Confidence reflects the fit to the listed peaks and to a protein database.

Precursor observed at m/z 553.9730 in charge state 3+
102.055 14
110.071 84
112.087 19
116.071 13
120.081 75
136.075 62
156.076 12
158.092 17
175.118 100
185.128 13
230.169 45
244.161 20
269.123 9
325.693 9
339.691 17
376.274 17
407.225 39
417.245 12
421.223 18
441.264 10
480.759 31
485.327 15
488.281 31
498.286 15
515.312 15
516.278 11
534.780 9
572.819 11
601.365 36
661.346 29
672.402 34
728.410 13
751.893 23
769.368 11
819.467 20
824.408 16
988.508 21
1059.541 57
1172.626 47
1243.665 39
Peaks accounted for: {"y1 +R": 175.118, "y3 +LE": 417.245, "y4 +A": 488.281, "y5 +L": 601.365, "y6 +A": 672.402, "y7 +F": 819.467, "b2 +[+229.1629]-RE": 515.312, "b3++ +Y": 339.691, "b4++ +Y": 421.223, "b5 +F": 988.508, "b6 +A": 1059.541, "b7 +L": 1172.626, "b8 +A": 1243.665, "y1-NH3": 158.092, "b2-NH3": 498.286, "b3-NH3": 661.346, "b4-NH3": 824.408, "int(AL)": 185.128, "imm(E)": 102.055, "imm(R-NH3)": 112.087, "imm(F)": 120.081, "imm(Y)": 136.075, "intact tag": 230.169}
Match: [+229.1629]-REYYFALALER, 99%
Theoretical neutral mass: 1658.8983 Da
Precursor error: -0.7 ppm
Bond coverage: 8 of 10
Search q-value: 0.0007
From protein: Succinate--CoA ligase [ADP-forming] subunit beta, mitochondrial (NEMVEDRAFT_v1g208385, A7S8F2)
Taxon: Nematostella vectensis
Order taken from the database: R1-E2, L9-E10

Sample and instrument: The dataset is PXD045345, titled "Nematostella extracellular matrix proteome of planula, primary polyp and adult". organism=Nematostella vectensis. The sample: material: decellularized mesoglea (extracellular matrix). Proteins were cut into peptides with trypsin. Measurements were performed with Q Exactive as the instrument.